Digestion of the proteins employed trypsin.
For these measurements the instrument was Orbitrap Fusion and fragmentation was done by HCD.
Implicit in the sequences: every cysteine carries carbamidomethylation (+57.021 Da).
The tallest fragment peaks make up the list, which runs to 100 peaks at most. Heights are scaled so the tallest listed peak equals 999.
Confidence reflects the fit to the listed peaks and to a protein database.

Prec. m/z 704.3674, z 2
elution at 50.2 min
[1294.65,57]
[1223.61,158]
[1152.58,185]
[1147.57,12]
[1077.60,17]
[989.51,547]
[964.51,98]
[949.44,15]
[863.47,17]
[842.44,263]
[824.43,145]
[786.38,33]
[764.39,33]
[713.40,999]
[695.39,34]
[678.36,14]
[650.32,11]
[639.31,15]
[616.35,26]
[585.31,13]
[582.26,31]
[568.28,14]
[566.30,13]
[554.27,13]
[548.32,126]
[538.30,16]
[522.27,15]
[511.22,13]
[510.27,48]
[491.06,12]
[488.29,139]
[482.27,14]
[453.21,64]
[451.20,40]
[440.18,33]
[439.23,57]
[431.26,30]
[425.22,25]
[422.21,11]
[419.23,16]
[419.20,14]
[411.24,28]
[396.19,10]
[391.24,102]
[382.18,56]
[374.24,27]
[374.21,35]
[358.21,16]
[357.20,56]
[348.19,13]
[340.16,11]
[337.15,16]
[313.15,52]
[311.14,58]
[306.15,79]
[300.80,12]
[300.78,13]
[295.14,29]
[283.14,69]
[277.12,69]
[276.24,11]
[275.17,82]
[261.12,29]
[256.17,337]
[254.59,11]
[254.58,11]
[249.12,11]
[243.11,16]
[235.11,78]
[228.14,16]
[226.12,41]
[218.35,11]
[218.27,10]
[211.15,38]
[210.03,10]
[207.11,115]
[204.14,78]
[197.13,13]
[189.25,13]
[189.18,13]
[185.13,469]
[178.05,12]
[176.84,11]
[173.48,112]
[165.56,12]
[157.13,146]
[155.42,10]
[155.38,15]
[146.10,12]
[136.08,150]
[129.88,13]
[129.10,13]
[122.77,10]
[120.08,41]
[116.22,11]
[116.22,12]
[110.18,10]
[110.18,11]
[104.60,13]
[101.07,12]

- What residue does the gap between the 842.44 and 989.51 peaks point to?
  For a gap of 147.07, the match is phenylalanine (F), with residue mass 147.07.

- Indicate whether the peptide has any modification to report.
  Modifications to report: none.

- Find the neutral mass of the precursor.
  1406.720 Da; that is (m/z − 1.00728) times 2.

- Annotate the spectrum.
  204.14 -> y2 +GK; 275.17 -> y3 +A; 374.24 -> y4 +V; 431.26 -> y5 +G; 488.29 -> y6 +G; 616.35 -> y7 +Q; 713.40 -> y8 +P; 357.20 -> y8^2+; 842.44 -> y9 +E; 989.51 -> y10 +F; 1152.58 -> y11 +Y; 1223.61 -> y12 +A; 1294.65 -> y13 +A; 185.13 -> b2 +IA; 256.17 -> b3 +A; 419.23 -> b4 +Y; 566.30 -> b5 +F; 129.10 -> y1-H2O; 824.43 -> y9-H2O; 568.28 -> y11-NH3^2+; 639.31 -> y13-NH3^2+; 157.13 -> a2; 391.24 -> a4; 538.30 -> a5; 207.11 -> int. AY-CO; 226.12 -> int. PQ; 228.14 -> int. GVA; 235.11 -> int. AY; 243.11 -> int. QGG; 249.12 -> int. FE-CO; 277.12 -> int. FE; 283.14 -> int. YF-CO; 306.15 -> int. AAY; 311.14 -> int. YF; 340.16 -> int. PQGG; 382.18 -> int. AYF; 439.23 -> int. PQGGV; 440.18 -> int. YFE; 453.21 -> int. AAYF; 510.27 -> int. PQGGVA; 511.22 -> int. AYFE; 101.07 -> imm(Q); 120.08 -> imm(F); 136.08 -> imm(Y)

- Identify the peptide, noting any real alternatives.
  IAAYFEPQGGVAGK
Estimated confidence: firm
Competing matches: none close